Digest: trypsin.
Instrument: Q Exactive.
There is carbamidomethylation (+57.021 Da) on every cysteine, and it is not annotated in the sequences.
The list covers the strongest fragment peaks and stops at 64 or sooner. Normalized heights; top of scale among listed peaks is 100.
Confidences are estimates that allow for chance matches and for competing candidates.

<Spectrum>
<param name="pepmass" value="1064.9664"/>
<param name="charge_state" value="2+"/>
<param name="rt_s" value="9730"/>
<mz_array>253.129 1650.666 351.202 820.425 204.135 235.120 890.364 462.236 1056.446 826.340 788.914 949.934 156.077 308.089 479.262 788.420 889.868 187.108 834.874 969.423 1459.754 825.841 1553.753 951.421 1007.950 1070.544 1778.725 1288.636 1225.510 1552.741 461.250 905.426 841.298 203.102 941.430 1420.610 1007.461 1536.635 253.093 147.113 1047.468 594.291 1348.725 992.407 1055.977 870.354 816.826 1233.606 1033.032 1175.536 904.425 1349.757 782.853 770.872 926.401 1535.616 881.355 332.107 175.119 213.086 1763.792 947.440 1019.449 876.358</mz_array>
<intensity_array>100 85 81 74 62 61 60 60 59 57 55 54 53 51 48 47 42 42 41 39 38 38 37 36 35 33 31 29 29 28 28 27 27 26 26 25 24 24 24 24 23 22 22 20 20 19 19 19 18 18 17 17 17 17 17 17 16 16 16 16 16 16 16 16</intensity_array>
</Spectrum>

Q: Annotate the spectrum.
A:
y1: 147.113
y2-NH3: 187.108
y2: 204.135
b3: 332.107
y3: 351.202
y4-H2O: 461.250
y4-NH3: 462.236
y4: 479.262
y5: 594.291
b13-H2O 2+: 816.826
b13 2+: 825.841
b13 2+ 13C: 826.340
b7: 841.298
b14-NH3 2+: 881.355
b14 2+: 889.868
b14 2+ 13C: 890.364
y7: 904.425
y15-NH3 2+: 941.430
y15 2+: 949.934
y16 2+: 1007.461
y8: 1019.449
precursor-NH3 2+: 1056.446
y9: 1175.536
b10: 1225.510
y10: 1288.636
b13: 1650.666
b14: 1778.725

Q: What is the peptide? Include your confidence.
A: DDTEENHLRDYFDQFGK
Match confidence: 99%

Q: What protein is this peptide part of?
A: Heterogeneous nuclear ribonucleoprotein A1 (hnrnpa1b, Q803K3), residues 133 to 149.

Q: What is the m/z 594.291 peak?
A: The signal at m/z 594.291 corresponds to y5, namely the last 5 residues (DQFGK), charge 1+.